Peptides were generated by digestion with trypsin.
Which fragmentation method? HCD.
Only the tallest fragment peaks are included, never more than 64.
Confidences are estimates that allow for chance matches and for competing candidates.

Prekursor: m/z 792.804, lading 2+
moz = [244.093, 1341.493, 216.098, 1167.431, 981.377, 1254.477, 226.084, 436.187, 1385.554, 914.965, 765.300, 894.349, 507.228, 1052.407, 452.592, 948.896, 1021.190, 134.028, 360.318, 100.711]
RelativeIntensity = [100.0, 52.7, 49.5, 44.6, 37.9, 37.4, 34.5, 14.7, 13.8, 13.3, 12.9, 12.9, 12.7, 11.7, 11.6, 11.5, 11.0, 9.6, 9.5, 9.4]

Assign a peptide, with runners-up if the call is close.
1) NESSN(deam)ASEEEAC(cam)EK (prob. 99%)

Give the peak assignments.
436.19 -> y3; 507.23 -> y4; 765.30 -> y6; 894.35 -> y7; 981.38 -> y8; 1052.41 -> y9; 1167.43 -> y10; 1254.48 -> y11; 1341.49 -> y12; 244.09 -> b2; 226.08 -> b2-H2O; 216.10 -> a2

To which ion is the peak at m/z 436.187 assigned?
m/z 436.187 is identified as y3, representing the last 3 residues (CEK), charge 1+.

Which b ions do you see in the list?
b2.

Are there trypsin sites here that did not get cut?
Zero.